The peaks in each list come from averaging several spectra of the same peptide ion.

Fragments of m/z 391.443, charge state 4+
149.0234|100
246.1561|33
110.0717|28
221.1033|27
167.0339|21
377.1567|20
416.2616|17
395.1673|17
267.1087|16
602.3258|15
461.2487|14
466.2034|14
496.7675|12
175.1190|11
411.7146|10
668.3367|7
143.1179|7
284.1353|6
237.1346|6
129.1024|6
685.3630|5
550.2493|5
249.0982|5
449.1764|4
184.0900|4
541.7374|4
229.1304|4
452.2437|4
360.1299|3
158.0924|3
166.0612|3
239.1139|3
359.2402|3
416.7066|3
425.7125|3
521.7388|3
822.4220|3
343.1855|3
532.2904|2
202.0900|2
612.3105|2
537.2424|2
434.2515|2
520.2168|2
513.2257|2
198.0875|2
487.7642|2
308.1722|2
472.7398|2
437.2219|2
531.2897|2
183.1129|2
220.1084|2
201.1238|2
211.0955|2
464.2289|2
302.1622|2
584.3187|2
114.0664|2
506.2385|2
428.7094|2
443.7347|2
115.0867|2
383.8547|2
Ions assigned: 175.1190 y1 +R, 246.1561 y2 +A, 359.2402 y3 +L, 416.2616 y4 +G, 531.2897 y5 +D, 602.3258 y6 +A, 464.2289 y8²⁺ +HM[+57.0215], 267.1087 b2 +HE, 395.1673 b3 +Q, 198.0875 b3²⁺, 466.2034 b4 +A, 537.2424 b5 +A, 158.0924 y1-NH3, 229.1304 y2-NH3, 584.3187 y6-H2O, 249.0982 b2-H2O, 377.1567 b3-H2O, 449.1764 b4-NH3, 520.2168 b5-NH3, 239.1139 a2, 237.1346 internal VH, 308.1722 internal AVH, 110.0717 imm. H
Possible sequences:
1. HEQAAVHM[+57.0215]ADGLAR (more likely than not, 65%)
2. HEQAAVH[+57.0215]MADGLAR (less likely, 35%)
Localization is not certain.
Species: Escherichia coli

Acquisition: The sample under study is from Escherichia coli. Fragmentation method: HCD.